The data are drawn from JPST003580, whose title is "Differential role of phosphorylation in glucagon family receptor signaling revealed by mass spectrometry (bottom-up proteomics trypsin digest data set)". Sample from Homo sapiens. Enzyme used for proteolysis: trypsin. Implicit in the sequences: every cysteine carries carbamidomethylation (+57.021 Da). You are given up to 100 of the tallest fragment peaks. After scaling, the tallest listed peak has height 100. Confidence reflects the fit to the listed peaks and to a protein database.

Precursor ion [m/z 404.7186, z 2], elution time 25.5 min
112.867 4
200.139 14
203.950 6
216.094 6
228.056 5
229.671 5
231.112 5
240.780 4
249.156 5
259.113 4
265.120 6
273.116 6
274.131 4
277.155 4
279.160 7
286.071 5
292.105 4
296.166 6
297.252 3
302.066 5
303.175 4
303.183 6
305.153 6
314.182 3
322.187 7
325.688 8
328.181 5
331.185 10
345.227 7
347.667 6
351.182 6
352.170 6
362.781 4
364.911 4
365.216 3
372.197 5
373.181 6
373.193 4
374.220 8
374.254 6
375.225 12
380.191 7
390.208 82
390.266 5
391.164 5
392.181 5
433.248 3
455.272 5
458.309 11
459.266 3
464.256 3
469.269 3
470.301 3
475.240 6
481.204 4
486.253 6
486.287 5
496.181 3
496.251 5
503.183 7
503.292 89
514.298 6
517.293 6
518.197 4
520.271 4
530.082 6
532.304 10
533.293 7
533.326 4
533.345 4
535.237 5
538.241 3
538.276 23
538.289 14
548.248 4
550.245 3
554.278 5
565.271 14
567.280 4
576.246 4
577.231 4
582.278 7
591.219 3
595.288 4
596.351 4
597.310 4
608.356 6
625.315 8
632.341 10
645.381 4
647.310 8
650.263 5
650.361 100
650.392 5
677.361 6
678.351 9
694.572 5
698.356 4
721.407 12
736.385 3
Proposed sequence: SAFLSQR, probability 99%
Modified residues: none
Calculated mass: 807.4239 Da
Matched intensity: 38%
Taxon: Homo sapiens
Fragment matches: 650.36 y5+, 503.29 y4+, 390.21 y3+, 721.41 y6+, 632.34 y5-H2O+, 325.69 y5++, 373.18 y3-NH3+, 372.20 y3-H2O+, 303.18 y2+